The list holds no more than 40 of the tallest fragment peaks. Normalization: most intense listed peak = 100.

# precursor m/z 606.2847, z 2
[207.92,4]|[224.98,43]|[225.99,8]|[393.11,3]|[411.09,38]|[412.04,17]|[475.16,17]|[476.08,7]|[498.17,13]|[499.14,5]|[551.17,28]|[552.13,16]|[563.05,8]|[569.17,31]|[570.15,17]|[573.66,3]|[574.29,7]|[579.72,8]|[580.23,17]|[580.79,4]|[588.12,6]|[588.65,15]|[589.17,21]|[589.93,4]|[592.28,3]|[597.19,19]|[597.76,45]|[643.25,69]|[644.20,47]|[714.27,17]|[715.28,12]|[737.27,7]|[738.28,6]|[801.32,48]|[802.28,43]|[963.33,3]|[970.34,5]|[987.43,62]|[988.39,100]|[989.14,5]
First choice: SHWSAPAPQCK (prob. 99%)
PTMs: none | Bond coverage: 6 of 10 | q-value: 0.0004 | Protein match: C4b-binding protein alpha chain (C4BPA, P04003) | Protein positions: 471-481 | Organism: Homo sapiens | Cleavage: one end was not made by the enzyme
Ion assignments: {"224.98": "b2", "393.11": "b3-H2O", "411.09": "b3", "475.16": "y4", "476.08": "y4 iso1", "498.17": "b4", "499.14": "b4 iso1", "551.17": "b5-H2O", "563.05": "y10(2+)", "569.17": "b5", "597.19": "p-H2O(2+)", "643.25": "y6", "714.27": "y7", "737.27": "b7", "801.32": "y8", "970.34": "y9-NH3", "987.43": "y9"}

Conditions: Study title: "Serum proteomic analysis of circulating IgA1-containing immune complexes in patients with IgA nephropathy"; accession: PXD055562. Sample species: Homo sapiens. Cleaved with trypsin. Measurements were performed with LTQ Orbitrap Velos as the instrument. Expect fragment mass errors of up to 0.5 m/z.